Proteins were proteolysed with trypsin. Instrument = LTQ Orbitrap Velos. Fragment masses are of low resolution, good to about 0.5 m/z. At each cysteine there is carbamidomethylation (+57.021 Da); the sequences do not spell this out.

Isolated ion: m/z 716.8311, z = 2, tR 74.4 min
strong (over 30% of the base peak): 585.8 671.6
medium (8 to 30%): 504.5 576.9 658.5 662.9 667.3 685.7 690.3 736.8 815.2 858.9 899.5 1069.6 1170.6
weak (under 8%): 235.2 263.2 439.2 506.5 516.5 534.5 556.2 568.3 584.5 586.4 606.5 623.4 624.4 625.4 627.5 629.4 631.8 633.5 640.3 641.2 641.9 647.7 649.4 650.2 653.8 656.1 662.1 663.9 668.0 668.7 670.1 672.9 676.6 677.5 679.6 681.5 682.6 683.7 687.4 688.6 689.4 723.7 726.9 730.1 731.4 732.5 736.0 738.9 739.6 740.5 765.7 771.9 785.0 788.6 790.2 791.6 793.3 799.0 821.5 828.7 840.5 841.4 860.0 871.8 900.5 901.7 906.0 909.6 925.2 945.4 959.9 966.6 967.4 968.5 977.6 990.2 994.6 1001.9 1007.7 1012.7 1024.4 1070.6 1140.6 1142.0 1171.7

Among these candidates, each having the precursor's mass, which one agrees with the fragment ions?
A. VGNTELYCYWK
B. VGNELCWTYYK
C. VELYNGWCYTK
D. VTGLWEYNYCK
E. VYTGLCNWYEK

The answer is E. Matching the b and y ions to the spectrum gives 2 for A, 3 for B, 2 for C, 2 for D and 13 for E.

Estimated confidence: near certain, 99%
Peak annotations: a2 (235.2); b2 (263.2); y3 (439.2); b5 (534.5); y9-H2O++ (576.9); y9++ (585.8); y4 (625.4); y10-H2O++ (658.5); y10++ (667.3); y6 (899.5); y6 iso1 (900.5); y8 (1069.6); y8 iso1 (1070.6); b9-NH3 (1140.6); y9 (1170.6); y9 iso1 (1171.7)